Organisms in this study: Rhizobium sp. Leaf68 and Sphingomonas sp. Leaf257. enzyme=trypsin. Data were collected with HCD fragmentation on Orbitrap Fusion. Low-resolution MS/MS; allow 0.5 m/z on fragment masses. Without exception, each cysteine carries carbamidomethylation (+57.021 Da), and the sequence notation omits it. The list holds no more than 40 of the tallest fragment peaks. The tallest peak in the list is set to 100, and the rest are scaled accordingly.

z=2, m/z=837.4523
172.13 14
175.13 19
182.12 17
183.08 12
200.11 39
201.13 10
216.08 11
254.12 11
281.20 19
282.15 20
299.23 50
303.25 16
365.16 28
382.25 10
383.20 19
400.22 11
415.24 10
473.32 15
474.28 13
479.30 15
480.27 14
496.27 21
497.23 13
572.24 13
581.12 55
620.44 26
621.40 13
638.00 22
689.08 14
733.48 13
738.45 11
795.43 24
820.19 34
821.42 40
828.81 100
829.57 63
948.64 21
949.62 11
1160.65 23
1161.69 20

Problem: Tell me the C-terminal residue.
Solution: That is arginine (R).

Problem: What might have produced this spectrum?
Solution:
1) QAVTNPDNTIFAVKR (prob. 0.99)

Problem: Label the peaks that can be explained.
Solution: {"828.81": "prec-18(2+)", "581.12": "y10(2+)", "299.23": "b3", "200.11": "b2", "620.44": "y5", "1160.65": "y10", "638.00": "y11(2+)", "496.27": "b5-18", "948.64": "y8", "282.15": "b3-17", "1161.69": "y10+i", "383.20": "b4-17", "175.13": "y1", "281.20": "b3-18", "182.12": "b2-18", "303.25": "y2", "473.32": "y4", "172.13": "a2", "733.48": "y6", "621.40": "y5+i", "949.62": "y8+i", "400.22": "b4", "382.25": "b4-18"}

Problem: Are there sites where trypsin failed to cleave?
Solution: Yes, 1; the enzyme did not cut after K14.

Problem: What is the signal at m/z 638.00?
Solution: That peak, m/z 638.00, is y11(2+): the last 11 residues (NPDNTIFAVKR), charge 2+.

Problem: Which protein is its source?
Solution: Chaperone protein DnaK (dnaK, A0A7Y7QSV5, Sphingomonas sanguinis), residues 57 to 71.

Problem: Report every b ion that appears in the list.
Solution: b2, b3 and b4.